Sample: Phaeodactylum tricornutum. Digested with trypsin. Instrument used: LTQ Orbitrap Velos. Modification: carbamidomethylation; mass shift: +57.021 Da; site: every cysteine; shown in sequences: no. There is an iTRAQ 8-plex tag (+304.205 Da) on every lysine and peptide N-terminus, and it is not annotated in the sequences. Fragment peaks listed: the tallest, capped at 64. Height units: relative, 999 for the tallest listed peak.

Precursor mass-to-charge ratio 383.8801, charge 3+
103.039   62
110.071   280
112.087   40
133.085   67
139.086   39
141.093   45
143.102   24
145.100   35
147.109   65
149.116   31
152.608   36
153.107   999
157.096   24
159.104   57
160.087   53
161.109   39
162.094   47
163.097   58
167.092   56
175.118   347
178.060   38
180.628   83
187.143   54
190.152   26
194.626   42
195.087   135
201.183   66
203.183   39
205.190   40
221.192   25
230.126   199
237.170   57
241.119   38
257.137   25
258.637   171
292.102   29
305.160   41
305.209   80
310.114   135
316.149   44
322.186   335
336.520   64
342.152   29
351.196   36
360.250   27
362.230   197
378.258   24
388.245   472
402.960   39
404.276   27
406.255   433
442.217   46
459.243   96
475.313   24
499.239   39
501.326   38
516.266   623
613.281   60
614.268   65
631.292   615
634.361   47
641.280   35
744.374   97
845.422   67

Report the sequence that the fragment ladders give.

The precursor at m/z 383.8801 with charge 3+ has a neutral mass of 1148.618 Da.

In the y series, reading runs from the C-terminus and begins at water plus a proton (19.018):
y1 175.118: +156.100 = R
y2 322.186: +147.068 = F
y3 459.243: +137.057 = H
y4 516.266: +57.023 = G
y5 631.292: +115.026 = possibly D
y6 744.374: +113.082 = L/I
The gap from the last y ion to the whole peptide (MH+) is 405.25, which corresponds to T with the terminal +304.21

In the b series, reading runs from the N-terminus and begins at a proton (1.007):
b1 406.255: +405.248 = T with the terminal +304.21
b3 634.361: +228.106 = a gap that may be D + L/I, or E + V, or M + P (this step gives no order)

Result: TL(115.026 Da)GHFR, incomplete where a mass is shown. L = Leu or Ile.

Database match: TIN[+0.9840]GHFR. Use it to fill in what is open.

The gap of 115.026 is N[+0.9840], calculated 115.027.
The peptide's calculated mass is 1148.625 Da.

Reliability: 0.99
Annotation:
110.07: imm(H)
112.09: imm(R-NH3)
167.09: internal GH-CO
175.12: y1
195.09: internal GH
230.13: y3++
258.64: y4++
305.16: y2-NH3
305.21: whole tag
310.11: internal N[+0.9840]GH
316.15: y5++
322.19: y2
342.15: internal GHF
406.26: b1
442.22: y3-NH3
459.24: y3
499.24: y4-NH3
501.33: b2-H2O
516.27: y4
614.27: y5-NH3
631.29: y5
634.36: b3
744.37: y6